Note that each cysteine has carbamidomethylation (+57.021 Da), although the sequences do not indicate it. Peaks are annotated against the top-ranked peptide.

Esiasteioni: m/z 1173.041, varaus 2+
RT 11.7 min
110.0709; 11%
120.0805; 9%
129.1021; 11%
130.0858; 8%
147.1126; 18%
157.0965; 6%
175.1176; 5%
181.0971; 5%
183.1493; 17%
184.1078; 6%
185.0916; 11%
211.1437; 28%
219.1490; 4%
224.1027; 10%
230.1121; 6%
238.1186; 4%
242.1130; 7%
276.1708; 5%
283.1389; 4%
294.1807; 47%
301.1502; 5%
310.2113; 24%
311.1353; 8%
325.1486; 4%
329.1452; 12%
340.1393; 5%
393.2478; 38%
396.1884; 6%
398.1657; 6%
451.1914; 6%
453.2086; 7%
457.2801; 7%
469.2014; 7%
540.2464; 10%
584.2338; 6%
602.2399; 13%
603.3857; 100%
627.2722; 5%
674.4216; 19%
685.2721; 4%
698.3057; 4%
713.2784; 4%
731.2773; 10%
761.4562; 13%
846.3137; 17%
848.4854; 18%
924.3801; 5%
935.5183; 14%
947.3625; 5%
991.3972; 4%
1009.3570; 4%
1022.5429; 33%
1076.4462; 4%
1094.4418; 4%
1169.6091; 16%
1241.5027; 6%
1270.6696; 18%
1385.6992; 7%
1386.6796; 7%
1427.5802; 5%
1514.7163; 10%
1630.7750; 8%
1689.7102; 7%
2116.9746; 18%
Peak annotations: 147.1126 = y1+ +K, 294.1807 = y2+ +F, 393.2478 = y3+ +V, 603.3857 = y5+ +PI, 674.4216 = y6+ +A, 761.4562 = y7+ +S, 848.4854 = y8+ +S, 935.5183 = y9+ +S, 1022.5429 = y10+ +S, 1169.6091 = y11+ +F, 1270.6696 = y12+ +T, 1385.6992 = y13+ +D, 1514.7163 = y14+ +E, 230.1121 = b3+ +AGT, 129.1021 = y1-H2O+, 130.0858 = y1-NH3+, 276.1708 = y2-H2O+, 396.1884 = b5-H2O+, 453.2086 = b6-H2O+, 540.2464 = b7-H2O+, 627.2722 = b8-H2O+, 698.3057 = b9-H2O+, 157.0965 = internal PS-CO, 183.1493 = internal PI-CO, 185.0916 = internal PS, 211.1437 = internal PI, 224.1027 = internal PSG-H2O, 242.1130 = internal PSG, 310.2113 = internal PIV, 329.1452 = internal PSGS, 457.2801 = internal PIVF, 120.0805 = imm F
Best match: AGTPSGSSADEDTFSSSSAPIVFK
Match confidence: confident
Runners-up: none close
Calculated mass: 2344.0707 Da | Observed mass: 2344.067 Da | Order not shown by the fragments: A1-T3, P4-D10, P20-I21

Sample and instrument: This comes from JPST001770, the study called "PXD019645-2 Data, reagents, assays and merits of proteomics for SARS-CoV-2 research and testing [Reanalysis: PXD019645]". The peptides come from proteins digested with trypsin. The peptides were measured on Orbitrap Fusion Lumos.